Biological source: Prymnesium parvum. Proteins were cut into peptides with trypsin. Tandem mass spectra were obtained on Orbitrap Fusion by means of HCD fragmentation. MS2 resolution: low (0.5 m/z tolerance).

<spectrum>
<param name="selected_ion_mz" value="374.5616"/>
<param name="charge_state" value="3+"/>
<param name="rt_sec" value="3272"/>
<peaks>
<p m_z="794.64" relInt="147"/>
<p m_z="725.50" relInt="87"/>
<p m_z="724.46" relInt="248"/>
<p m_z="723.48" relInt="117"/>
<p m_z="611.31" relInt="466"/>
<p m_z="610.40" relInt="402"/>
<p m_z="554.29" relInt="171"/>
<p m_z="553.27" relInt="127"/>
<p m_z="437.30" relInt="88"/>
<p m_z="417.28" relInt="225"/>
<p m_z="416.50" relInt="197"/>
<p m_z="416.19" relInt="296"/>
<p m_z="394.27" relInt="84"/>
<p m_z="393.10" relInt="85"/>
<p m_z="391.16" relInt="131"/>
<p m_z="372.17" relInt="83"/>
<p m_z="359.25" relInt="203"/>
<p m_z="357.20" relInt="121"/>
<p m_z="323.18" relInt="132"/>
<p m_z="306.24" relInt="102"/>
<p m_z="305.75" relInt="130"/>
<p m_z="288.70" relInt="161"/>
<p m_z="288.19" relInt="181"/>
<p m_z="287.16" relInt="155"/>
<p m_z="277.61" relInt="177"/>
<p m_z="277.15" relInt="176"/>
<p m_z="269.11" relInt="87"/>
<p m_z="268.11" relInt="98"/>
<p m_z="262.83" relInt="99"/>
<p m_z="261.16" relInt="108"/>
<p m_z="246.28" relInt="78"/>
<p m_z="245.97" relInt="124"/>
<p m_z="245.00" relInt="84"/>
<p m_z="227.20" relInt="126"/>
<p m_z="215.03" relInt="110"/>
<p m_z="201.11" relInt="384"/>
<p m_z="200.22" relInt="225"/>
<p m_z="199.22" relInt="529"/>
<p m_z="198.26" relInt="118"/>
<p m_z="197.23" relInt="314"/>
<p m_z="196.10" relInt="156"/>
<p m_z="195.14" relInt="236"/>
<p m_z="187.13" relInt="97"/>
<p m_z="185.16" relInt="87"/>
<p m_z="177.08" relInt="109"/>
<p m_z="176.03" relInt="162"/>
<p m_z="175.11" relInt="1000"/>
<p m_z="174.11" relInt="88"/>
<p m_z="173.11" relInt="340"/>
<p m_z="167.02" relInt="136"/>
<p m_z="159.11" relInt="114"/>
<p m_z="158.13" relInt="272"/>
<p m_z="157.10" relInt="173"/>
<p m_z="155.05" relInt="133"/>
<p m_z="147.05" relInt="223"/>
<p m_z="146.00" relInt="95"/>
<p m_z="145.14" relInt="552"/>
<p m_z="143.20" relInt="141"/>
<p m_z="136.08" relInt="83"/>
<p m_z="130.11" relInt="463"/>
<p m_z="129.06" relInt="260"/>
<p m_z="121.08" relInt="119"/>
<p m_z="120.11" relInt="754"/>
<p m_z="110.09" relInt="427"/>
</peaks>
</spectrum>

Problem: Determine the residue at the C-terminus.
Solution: Arginine, symbol R.

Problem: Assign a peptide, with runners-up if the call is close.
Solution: LLTALGHGALR
Estimated probability: 99%

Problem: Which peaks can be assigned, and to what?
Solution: {"110.09": "immonium H", "157.10": "y1-H2O", "158.13": "y1-NH3", "175.11": "y1", "199.22": "a2", "227.20": "b2", "277.15": "y5++", "288.19": "y2", "305.75": "y6++", "359.25": "y3", "416.19": "y4", "553.27": "y5", "610.40": "y6", "723.48": "y7"}

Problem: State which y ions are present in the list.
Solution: y1, y2, y3, y4, y5, y6 and y7.

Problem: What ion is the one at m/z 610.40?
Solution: Peak m/z 610.40 -> y6: the last 6 residues (GHGALR), charge 1+.

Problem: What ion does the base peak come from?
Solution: m/z 175.11 is y1: the last residue (R), charge 1+.

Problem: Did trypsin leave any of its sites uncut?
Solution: It has none.